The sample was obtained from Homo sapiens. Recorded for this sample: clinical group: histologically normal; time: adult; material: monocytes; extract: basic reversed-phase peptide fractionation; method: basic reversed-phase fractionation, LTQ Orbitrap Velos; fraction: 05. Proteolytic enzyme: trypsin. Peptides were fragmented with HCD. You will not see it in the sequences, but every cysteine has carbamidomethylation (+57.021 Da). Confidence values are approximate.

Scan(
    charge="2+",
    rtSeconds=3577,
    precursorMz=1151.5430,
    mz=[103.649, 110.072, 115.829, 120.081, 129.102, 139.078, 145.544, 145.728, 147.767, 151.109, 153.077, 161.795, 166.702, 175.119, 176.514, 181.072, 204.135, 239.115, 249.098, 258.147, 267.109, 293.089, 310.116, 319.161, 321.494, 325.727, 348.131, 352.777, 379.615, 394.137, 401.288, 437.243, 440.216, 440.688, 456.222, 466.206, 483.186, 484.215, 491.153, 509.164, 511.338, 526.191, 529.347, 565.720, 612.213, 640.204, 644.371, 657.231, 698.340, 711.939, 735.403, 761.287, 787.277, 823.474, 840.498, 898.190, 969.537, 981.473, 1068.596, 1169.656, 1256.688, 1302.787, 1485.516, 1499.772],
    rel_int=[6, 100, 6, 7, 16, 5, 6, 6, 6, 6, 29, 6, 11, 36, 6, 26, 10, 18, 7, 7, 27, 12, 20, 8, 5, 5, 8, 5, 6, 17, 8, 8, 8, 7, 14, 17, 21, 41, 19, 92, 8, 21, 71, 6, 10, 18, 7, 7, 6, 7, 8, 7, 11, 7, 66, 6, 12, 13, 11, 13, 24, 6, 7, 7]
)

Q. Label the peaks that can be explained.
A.
m/z 110.07: immonium H
m/z 120.08: immonium F
m/z 153.08: a1
m/z 175.12: y1
m/z 181.07: b1
m/z 310.12: b2
m/z 401.29: y3
m/z 440.22: int. PVDQ
m/z 511.34: y4-H2O
m/z 526.19: b4
m/z 529.35: y4
m/z 644.37: y5
m/z 657.23: b5
m/z 823.47: y7-NH3
m/z 840.50: y7
m/z 969.54: y8
m/z 1169.66: y10
m/z 1256.69: y11

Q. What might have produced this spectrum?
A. [+43.0058]-HETDMFNQSTVEPVDQLLR, 99%

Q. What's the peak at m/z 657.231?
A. Peak at m/z 657.231, assigned b5: the first 5 residues (HETDM), charge 1+.

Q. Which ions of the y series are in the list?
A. y1, y3, y4, y5, y7, y8, y10 and y11.